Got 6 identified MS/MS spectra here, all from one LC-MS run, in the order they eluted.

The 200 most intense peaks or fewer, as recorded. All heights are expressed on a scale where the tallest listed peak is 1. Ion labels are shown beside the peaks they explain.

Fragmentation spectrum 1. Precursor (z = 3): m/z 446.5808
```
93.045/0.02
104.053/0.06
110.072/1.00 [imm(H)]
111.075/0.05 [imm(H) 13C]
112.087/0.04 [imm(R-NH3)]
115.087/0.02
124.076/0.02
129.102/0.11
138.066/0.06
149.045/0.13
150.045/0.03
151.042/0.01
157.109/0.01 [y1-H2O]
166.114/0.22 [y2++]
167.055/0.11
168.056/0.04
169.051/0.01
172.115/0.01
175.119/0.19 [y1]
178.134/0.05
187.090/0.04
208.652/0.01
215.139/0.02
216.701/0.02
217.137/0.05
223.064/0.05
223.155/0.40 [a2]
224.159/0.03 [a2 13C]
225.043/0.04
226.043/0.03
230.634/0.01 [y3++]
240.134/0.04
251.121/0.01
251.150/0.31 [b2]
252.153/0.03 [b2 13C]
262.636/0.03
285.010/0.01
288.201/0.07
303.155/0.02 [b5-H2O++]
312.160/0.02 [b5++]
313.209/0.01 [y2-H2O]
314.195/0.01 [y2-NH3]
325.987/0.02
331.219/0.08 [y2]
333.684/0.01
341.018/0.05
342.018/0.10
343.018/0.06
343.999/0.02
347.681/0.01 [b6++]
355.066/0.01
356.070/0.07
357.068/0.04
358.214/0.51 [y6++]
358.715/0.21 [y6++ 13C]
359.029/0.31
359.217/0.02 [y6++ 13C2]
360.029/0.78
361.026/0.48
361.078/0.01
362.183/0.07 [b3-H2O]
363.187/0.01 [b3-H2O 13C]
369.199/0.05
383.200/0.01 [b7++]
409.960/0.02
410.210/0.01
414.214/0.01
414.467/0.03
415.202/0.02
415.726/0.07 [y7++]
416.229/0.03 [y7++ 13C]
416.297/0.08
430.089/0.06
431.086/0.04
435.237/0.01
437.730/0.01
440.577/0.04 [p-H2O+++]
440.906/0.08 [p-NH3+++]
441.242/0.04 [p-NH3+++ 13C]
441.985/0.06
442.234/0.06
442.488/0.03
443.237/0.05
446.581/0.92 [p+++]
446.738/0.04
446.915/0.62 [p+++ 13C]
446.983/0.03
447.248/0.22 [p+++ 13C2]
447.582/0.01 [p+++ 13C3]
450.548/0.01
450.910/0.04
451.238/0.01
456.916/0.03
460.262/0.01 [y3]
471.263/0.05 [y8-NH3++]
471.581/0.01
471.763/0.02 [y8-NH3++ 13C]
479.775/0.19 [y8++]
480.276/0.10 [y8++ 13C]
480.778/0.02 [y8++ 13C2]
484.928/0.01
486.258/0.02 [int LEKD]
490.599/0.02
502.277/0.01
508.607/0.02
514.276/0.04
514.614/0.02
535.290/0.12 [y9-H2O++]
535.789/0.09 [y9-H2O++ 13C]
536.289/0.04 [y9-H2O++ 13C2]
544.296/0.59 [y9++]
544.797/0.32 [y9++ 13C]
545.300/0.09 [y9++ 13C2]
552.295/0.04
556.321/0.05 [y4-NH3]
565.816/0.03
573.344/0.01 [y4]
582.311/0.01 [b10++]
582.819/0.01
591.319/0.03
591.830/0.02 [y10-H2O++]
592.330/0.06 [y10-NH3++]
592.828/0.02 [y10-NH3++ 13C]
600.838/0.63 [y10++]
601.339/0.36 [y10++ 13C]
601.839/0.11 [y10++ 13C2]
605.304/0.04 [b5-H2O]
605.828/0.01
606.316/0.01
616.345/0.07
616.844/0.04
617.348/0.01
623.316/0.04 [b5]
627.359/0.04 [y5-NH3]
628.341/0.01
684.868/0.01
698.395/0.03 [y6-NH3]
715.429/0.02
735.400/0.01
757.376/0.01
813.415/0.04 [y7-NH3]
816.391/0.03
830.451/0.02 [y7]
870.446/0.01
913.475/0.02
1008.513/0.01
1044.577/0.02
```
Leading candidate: HLEKDAALERR
Assignment confidence: near certain, 99%

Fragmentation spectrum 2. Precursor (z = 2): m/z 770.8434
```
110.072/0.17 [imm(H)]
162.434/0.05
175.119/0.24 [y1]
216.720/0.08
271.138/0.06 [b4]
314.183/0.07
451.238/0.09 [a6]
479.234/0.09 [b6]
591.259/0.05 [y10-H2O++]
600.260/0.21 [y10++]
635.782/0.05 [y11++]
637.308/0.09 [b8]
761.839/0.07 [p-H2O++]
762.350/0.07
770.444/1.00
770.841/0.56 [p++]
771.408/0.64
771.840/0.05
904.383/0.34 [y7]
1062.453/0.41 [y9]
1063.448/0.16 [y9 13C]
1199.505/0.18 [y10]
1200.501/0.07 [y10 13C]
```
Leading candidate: AGAAAHGTPEEVC[+57.0215]DR
Assignment confidence: very likely, 90%

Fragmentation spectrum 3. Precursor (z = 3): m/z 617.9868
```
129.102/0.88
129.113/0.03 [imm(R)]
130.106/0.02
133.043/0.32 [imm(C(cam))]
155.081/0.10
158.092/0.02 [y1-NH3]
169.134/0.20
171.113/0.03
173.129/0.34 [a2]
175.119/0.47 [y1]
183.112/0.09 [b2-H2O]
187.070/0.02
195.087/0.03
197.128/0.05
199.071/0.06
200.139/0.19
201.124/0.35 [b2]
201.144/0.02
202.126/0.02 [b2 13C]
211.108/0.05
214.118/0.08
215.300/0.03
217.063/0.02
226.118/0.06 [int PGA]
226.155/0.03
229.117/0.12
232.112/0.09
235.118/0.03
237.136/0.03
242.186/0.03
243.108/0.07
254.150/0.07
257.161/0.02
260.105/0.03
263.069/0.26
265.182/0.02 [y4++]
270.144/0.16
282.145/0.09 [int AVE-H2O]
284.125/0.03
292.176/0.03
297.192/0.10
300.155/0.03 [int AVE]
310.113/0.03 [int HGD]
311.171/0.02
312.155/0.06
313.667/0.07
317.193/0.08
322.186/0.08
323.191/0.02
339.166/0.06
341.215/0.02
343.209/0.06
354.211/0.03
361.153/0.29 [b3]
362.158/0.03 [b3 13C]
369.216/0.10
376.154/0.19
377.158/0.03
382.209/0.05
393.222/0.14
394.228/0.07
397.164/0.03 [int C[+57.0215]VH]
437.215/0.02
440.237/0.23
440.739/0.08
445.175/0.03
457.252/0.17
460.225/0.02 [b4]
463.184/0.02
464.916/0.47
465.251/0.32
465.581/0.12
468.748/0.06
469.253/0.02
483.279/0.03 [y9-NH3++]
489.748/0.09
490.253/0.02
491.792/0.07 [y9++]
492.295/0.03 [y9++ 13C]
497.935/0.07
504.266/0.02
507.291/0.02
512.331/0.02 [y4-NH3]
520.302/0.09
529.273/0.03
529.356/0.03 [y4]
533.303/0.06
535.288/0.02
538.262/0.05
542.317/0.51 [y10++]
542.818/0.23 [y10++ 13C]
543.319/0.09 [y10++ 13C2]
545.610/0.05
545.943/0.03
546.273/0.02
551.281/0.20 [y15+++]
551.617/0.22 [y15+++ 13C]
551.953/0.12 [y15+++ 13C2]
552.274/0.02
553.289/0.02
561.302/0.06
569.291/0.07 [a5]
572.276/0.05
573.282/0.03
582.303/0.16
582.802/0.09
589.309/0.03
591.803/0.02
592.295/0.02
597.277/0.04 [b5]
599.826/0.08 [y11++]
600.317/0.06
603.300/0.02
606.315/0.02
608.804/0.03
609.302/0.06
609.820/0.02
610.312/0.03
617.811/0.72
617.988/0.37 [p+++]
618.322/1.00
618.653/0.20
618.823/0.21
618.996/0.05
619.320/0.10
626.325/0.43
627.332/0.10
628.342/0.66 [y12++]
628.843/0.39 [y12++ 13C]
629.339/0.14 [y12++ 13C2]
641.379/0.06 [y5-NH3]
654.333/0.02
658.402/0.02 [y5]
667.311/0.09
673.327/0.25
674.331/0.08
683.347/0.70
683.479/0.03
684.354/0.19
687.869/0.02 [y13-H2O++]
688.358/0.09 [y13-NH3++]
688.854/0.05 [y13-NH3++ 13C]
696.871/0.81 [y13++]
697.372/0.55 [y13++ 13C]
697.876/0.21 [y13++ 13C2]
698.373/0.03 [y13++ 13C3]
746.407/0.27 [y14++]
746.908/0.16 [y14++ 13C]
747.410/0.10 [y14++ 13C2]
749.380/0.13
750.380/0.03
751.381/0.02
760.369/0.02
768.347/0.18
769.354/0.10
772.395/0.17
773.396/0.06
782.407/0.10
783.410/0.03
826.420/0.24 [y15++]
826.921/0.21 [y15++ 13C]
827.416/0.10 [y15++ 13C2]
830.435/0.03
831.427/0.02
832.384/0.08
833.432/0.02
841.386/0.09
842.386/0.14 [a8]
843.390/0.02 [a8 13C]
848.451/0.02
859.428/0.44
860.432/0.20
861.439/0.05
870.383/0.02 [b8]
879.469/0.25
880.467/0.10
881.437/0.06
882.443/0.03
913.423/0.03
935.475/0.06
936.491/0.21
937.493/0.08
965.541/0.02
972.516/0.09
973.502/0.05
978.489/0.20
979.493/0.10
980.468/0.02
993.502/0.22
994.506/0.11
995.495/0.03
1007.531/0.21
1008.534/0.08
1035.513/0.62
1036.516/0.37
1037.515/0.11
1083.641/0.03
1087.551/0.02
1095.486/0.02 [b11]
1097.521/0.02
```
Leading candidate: SLC[+57.0215]VHGDTPGAVEVVRR
Assignment confidence: near certain, 99%
Likely interfering peptide: AKGPLTETFDR, charge 2, m/z 617.82; its peaks: b2 200.139, b3 257.161, b4 354.211, y3 437.215, y4 538.262, y6 768.347, y7 881.437, y8 978.489, y9 1035.513

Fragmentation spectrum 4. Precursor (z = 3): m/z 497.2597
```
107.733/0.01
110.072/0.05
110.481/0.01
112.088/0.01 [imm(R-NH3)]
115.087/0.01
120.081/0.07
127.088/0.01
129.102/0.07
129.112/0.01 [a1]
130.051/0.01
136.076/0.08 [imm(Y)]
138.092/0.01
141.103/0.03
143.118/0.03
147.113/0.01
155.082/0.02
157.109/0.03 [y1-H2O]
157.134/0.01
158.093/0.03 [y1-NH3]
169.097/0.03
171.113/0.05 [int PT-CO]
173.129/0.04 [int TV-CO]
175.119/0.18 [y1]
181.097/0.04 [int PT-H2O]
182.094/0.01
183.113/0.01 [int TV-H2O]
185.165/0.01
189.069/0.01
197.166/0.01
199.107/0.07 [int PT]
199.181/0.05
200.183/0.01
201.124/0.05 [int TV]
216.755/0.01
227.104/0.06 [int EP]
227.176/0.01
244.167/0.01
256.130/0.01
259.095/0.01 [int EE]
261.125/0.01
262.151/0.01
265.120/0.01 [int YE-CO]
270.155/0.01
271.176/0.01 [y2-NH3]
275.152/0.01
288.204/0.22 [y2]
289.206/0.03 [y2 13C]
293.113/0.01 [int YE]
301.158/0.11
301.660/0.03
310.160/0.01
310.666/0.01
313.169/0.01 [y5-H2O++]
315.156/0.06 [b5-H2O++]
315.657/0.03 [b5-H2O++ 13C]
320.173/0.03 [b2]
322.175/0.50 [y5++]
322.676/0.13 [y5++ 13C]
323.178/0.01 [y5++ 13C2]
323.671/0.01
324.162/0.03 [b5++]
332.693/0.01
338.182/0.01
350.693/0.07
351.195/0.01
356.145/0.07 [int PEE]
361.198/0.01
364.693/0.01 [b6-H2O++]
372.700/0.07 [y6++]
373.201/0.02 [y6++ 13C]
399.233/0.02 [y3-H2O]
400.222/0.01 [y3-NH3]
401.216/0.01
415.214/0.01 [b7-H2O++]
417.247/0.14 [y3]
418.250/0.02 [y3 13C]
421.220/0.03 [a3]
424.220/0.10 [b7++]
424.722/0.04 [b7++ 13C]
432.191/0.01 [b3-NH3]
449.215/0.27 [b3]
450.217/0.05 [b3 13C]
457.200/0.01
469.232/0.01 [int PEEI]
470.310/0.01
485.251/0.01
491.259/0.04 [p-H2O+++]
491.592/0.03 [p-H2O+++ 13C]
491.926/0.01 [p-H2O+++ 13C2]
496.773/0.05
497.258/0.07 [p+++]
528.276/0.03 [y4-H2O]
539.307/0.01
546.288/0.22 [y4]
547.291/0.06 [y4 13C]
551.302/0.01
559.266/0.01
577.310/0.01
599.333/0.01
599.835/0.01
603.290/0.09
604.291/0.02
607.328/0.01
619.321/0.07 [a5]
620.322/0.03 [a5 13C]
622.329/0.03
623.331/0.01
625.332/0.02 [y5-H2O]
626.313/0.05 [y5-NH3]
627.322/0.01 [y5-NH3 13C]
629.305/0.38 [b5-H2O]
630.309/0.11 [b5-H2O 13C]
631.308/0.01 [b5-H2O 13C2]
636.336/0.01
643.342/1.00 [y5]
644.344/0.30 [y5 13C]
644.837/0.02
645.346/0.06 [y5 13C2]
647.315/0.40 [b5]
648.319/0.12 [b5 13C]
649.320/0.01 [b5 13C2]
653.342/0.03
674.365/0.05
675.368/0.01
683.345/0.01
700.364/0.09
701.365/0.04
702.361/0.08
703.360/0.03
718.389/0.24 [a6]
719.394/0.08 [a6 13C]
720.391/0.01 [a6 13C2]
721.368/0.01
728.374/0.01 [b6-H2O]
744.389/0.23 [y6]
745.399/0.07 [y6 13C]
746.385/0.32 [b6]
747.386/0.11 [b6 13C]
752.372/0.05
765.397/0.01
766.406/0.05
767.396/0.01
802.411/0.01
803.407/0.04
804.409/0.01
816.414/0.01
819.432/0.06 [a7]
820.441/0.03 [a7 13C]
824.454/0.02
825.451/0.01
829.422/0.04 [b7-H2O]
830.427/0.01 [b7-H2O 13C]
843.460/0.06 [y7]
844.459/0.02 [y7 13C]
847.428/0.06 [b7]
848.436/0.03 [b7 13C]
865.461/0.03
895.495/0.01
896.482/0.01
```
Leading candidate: RYEPTVTPEEIR
Assignment confidence: near certain, 99%

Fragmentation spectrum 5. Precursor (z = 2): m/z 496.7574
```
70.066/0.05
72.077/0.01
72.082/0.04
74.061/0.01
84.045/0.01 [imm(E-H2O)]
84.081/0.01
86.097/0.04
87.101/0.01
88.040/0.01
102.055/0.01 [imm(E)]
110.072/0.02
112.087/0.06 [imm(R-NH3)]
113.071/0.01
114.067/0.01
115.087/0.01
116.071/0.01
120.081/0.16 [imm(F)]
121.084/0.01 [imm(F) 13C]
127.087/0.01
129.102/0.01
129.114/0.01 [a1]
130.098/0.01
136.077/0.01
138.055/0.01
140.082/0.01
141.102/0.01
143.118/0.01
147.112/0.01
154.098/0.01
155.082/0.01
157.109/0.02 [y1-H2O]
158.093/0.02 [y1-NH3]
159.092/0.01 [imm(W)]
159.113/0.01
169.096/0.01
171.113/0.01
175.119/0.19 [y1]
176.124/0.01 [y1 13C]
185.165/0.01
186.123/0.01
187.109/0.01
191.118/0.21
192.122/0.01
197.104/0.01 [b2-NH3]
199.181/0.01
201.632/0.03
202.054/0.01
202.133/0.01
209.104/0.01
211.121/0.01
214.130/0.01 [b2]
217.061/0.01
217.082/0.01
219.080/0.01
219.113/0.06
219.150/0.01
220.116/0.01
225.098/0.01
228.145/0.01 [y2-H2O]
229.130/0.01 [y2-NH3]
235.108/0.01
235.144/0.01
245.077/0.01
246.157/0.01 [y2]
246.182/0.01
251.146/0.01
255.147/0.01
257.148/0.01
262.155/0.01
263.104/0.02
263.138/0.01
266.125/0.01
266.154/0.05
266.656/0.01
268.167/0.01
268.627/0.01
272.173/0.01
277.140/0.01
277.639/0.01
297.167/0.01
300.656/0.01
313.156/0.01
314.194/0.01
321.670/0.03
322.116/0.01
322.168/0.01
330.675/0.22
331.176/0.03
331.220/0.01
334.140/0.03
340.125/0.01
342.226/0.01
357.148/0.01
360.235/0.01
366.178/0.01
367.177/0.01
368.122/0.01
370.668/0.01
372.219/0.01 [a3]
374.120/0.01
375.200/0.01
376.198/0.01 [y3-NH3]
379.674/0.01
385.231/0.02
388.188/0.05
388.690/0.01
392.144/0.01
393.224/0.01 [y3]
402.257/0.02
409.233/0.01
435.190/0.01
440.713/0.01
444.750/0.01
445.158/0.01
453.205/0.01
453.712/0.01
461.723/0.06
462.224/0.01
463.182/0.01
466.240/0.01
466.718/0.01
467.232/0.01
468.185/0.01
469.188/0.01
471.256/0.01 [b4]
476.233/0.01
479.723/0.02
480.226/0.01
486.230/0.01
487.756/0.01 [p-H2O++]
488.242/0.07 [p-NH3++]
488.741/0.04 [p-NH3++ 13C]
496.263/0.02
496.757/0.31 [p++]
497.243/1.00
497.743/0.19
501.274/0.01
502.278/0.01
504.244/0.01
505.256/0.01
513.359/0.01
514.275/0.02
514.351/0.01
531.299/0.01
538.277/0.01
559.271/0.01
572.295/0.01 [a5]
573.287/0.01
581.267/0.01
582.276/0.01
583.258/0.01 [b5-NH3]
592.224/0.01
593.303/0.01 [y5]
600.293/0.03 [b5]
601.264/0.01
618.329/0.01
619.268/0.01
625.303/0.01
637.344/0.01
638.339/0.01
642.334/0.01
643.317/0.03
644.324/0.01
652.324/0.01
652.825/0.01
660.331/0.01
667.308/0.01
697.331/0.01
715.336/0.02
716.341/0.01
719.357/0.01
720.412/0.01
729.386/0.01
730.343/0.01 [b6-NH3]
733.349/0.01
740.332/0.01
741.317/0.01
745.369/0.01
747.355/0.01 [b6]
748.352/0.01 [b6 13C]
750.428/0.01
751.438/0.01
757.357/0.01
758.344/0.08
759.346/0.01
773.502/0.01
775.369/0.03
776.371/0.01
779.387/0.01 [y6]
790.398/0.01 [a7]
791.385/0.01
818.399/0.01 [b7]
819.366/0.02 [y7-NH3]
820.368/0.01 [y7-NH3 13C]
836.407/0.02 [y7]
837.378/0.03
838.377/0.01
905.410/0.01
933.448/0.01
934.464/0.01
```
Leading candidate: RGWAEFAR
Assignment confidence: near certain, 99%

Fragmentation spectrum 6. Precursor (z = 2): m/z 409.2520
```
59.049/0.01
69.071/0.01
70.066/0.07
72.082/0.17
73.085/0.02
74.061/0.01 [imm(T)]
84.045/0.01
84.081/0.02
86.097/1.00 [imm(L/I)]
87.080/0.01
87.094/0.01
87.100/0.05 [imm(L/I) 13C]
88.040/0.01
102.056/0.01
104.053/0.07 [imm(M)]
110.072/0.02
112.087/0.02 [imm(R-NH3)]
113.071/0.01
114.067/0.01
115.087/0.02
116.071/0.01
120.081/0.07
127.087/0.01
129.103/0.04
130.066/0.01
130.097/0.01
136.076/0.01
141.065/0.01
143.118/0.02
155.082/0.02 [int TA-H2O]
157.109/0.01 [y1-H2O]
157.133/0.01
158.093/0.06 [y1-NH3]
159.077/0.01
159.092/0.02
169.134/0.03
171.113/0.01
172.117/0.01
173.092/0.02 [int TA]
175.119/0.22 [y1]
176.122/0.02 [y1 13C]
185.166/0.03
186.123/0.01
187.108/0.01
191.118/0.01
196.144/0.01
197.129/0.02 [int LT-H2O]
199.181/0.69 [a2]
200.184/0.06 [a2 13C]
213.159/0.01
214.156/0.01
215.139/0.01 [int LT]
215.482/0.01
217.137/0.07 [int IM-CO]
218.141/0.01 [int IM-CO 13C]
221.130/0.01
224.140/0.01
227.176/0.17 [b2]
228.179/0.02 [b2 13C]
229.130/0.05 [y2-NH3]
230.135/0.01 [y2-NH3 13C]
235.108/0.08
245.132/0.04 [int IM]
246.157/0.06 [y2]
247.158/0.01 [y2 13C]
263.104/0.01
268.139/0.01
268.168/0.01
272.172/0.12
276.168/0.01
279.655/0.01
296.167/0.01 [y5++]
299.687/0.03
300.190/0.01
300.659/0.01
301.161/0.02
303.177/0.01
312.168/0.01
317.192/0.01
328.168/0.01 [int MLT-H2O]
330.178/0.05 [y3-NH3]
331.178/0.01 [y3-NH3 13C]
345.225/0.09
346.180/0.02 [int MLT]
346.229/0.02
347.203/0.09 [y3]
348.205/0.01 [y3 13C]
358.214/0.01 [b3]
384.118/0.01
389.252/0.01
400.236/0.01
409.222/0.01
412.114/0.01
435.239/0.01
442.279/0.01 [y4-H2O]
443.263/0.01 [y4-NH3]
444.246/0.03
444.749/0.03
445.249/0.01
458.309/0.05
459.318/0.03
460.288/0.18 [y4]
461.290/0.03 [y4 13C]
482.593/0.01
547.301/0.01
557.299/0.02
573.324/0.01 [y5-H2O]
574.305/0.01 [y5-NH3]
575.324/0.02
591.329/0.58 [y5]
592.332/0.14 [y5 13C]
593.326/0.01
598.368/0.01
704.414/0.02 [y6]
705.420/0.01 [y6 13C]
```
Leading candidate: IIMLTAR
Assignment confidence: near certain, 98%

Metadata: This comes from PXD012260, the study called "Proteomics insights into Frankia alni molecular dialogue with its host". Species sampled: Frankia alni ACN14a. Conditions of this sample: strain: ACN14a. The digest was prepared with trypsin. The experiment used Q Exactive as its mass spectrometer.